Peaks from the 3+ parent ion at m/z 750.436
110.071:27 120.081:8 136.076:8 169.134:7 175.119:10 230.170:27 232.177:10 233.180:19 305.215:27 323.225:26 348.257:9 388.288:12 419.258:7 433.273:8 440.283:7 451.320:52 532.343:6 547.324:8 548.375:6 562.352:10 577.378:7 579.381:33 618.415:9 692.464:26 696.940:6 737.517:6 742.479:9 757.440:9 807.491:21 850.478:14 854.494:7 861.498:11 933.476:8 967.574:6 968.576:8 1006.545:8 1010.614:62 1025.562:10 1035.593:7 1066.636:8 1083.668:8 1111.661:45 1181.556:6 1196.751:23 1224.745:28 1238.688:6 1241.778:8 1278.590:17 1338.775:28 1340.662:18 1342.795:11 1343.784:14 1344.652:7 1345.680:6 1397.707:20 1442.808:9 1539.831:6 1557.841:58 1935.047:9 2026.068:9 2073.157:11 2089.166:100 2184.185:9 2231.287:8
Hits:
  [+304.2071]-K[+304.2071]SADTLW[+31.9898]DIQK[+304.2071] - very likely
Modified residues: a TMTpro tag on the N-terminus, a TMTpro tag on K1, dioxidation on W7 and a TMTpro tag on K11; Formula: C82[13C]21H168N18[15N]6O30; Intensity explained: 42%; Bonds covered: 8 of 10; Source protein: L-lactate dehydrogenase B chain (Ldhb, P42123); Organism: Rattus norvegicus; Measured neutral mass: 2248.286 Da; Residues the ladder does not order: S2-D4
Marked peaks: 305.215 tag ion, 451.320 y1, 547.324 b5-H2O²⁺, 562.352 y2-NH3, 579.381 y2, 692.464 y3, 737.517 b1, 807.491 y4, 1010.614 b4, 1025.562 y5, 1083.668 a5, 1111.661 b5, 1196.751 a6, 1224.745 b6, 1442.808 b7, 1539.831 b8-H2O, 1557.841 b8

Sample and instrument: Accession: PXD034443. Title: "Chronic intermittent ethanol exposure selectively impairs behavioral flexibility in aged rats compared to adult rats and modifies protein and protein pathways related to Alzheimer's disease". The sample comes from Rattus norvegicus. The sample: material: hippocampus; time: aged (70 weeks old at start); tmt mix: ethanol gavage and water gavage rats; fraction: 11. Peptides were generated by digestion with trypsin. The instrument was Q Exactive HF.